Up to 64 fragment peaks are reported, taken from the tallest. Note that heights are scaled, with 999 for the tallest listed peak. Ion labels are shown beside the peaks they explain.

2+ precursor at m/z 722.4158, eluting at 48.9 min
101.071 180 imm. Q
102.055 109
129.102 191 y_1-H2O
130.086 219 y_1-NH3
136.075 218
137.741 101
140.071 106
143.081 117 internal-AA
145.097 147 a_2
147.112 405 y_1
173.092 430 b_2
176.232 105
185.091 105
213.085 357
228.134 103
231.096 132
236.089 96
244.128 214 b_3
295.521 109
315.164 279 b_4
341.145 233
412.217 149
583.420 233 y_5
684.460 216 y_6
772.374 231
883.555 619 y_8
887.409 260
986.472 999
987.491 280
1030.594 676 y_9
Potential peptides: {"TAAAVM(ox)AQTPILIK": "99%"}
Chemical formula: C64H114N16O19S
Share of listed intensity explained: 52%
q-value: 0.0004
Taxon: Paramecium tetraurelia
Order taken from the database: T1-A2, A7-Q8, P10-I13

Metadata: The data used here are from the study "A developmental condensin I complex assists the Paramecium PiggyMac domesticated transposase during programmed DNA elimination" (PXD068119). Sample source (organism): Paramecium tetraurelia. Digestion enzyme: trypsin. Acquisition instrument: timsTOF Pro 2.